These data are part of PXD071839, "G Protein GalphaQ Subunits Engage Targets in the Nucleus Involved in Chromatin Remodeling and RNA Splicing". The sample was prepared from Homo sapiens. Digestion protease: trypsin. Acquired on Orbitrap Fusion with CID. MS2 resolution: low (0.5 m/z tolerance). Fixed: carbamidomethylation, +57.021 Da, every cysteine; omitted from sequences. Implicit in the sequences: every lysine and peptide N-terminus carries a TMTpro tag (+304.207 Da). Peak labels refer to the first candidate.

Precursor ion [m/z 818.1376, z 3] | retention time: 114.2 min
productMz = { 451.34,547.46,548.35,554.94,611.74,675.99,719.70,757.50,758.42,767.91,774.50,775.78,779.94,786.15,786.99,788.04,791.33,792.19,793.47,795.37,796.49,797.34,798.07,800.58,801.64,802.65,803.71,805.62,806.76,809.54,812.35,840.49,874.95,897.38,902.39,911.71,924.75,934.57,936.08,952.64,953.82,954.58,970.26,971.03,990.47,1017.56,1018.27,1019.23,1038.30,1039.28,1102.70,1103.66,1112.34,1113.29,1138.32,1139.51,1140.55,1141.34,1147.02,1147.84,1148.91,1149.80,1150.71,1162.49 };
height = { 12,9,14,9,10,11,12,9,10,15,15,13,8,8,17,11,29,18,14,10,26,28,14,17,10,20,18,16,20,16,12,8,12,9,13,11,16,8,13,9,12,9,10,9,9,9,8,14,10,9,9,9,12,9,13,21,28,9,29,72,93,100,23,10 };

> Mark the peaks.
y7+ (774.50); y8+ +Q (902.39); y10+ +SL (1102.70); y14++ (953.82); y15++ +E (1018.27); b2+ +LE (547.46); b4++ +KE (554.94); b6++ +NQ (675.99); b12++ (990.47); p-H2O+++ (812.35)

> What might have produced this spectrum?
LEKENQSLQSTIQGLR
Confidence: very high, 99%
Other contenders: -

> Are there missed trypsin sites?
1, C-terminal to K3.

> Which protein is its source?
Protein Daple (CCDC88C, Q9P219), residues 468 to 483.